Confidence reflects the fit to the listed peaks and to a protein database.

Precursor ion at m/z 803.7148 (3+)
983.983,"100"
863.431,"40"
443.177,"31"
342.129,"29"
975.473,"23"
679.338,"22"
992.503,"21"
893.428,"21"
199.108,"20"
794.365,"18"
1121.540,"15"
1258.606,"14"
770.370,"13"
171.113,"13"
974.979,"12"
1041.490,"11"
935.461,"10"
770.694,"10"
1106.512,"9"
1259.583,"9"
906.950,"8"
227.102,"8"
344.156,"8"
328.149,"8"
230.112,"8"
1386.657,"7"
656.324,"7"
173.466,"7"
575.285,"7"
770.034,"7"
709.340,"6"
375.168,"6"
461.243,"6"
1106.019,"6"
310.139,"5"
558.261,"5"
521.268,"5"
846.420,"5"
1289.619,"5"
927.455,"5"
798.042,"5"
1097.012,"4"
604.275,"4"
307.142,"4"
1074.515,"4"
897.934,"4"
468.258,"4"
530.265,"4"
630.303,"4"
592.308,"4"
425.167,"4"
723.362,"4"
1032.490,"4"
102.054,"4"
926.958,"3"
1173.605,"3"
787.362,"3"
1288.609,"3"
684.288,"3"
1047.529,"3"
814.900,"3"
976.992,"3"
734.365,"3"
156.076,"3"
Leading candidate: TPEDPGSPK[GG]QHEVVDSAGTSTR
Reliability: 99%
Close rivals: none
Modified residues: a diglycine remnant of ubiquitin on K9 | Elemental formula: C98H157N31O40 | Backbone bonds with an ion: 17 of 21 | Protein match: Solute carrier family 23 member 1 (Slc23a1, Q9Z2J0) | Position in protein: 3-24 | Measured neutral mass: 2408.123 Da | Order taken from the database: G18-R22
Annotation: 102.05 [immonium E] | 171.11 [a_2] | 199.11 [b_2] | 227.10 [internal PE] | 230.11 [internal AGT] | 310.14 [b_3-H2O] | 328.15 [b_3] | 342.13 [internal PED] | 425.17 [b_4-H2O] | 443.18 [b_4] | 468.26 [internal PK[GG]Q] | 521.27 [y_5] | 575.29 [y_6-NH3] | 592.31 [y_6] | 679.34 [y_7] | 684.29 [b_7] | 770.03 [y_21(3+)] | 770.37 [y_21(3+) M+1] | 794.37 [y_8] | 798.04 [precursor-NH3(3+)] | 814.90 [y_14(2+)] | 863.43 [y_15(2+)] | 893.43 [y_9] | 897.93 [y_16-H2O(2+)] | 906.95 [y_16(2+)] | 926.96 [y_17-NH3(2+)] | 927.46 [y_17-NH3(2+) M+1] | 935.46 [y_17(2+)] | 974.98 [y_18-H2O(2+)] | 975.47 [y_10-NH3] | 983.98 [y_18(2+)] | 992.50 [y_10] | 1032.49 [y_19-H2O(2+)] | 1041.49 [y_19(2+)] | 1097.01 [y_20-H2O(2+)] | 1106.02 [y_20(2+)] | 1106.51 [y_20(2+) M+1] | 1121.54 [y_11] | 1258.61 [y_12] | 1288.61 [b_11] | 1289.62 [b_11 M+1] | 1386.66 [y_13]

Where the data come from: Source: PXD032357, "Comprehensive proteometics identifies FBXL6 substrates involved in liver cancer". Biological source: Mus musculus. Proteolytic enzyme: trypsin. The spectra come from Orbitrap Fusion, and fragmentation was by HCD.